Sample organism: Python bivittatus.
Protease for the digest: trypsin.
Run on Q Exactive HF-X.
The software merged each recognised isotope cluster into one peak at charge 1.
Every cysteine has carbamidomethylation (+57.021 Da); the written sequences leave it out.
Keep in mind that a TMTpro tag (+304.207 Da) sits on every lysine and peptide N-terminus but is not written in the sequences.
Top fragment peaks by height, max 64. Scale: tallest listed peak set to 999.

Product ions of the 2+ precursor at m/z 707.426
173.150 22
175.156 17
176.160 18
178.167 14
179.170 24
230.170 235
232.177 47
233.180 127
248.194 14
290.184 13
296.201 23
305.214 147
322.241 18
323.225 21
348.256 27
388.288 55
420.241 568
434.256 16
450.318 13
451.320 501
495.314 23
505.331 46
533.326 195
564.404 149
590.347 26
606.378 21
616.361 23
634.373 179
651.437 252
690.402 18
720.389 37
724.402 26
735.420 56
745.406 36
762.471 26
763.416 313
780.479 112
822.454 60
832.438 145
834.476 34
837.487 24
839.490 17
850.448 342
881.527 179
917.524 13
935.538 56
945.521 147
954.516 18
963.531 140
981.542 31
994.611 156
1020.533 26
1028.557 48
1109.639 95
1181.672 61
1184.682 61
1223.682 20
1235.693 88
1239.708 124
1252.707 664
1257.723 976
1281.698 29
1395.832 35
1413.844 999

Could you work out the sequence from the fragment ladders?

The precursor at m/z 707.426 with charge 2+ has a neutral mass of 1412.837 Da.

The y series is read from the C-terminus and starts from water plus a proton (19.018):
y1 451.320: +432.302 = K(+304.21)
y2 564.404: +113.084 = L/I
y3 651.437: +87.033 = S
y4 780.479: +129.042 = E
y5 881.527: +101.048 = T
y6 994.611: +113.084 = L/I
Difference between MH+ and the last y ion: 419.23 = D with the terminal +304.21

The b series is read from the N-terminus and starts from a proton (1.007):
b1 420.241: +419.234 = D with the terminal +304.21
b2 533.326: +113.085 = L/I
b3 634.373: +101.047 = T
b4 763.416: +129.043 = E
b5 850.448: +87.032 = S
b6 963.531: +113.083 = L/I
How far from the last b ion to MH+ minus water? 432.30 = K(+304.21)

Calculated mass 1412.837 Da; matched peptide DITESIK. These steps cannot tell L from I.

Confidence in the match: confident, 99%
Fragment annotation:
305.21  tag ion
420.24  b1
451.32  y1
505.33  a2
533.33  b2
564.40  y2
606.38  a3
616.36  b3-H2O
634.37  b3
651.44  y3
735.42  a4
745.41  b4-H2O
762.47  y4-H2O
763.42  b4
780.48  y4
822.45  a5
832.44  b5-H2O
850.45  b5
881.53  y5
935.54  a6
945.52  b6-H2O
963.53  b6
994.61  y6
1413.84  p